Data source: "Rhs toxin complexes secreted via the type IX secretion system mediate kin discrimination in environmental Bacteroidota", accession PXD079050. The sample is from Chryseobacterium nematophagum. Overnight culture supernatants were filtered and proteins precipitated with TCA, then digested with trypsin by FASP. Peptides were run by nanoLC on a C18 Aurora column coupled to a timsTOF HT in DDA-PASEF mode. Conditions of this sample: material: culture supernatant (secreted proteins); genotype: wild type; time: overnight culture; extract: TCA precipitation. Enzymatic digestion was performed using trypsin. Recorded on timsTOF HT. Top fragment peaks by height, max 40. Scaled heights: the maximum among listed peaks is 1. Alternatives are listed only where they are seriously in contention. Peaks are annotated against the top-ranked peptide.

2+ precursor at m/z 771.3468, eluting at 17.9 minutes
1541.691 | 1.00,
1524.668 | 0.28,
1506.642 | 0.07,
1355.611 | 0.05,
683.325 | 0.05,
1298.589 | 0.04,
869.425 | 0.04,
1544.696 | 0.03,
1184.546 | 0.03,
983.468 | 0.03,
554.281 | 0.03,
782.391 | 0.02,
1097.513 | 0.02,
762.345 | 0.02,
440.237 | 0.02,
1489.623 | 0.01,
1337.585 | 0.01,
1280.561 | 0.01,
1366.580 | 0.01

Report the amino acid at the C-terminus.
That is arginine (R).

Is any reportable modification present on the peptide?
The answer is no.

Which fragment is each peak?
* 440.237 = y3
* 554.281 = y4
* 683.325 = y5
* 762.345 = p-H2O^2+
* 782.391 = y6
* 869.425 = y7
* 983.468 = y8
* 1097.513 = y9
* 1184.546 = y10
* 1298.589 = y11
* 1355.611 = y12
* 1541.691 = p

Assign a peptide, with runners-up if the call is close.
WGNSNNSVENHQR
Probability correct: 0.99
Other candidates: none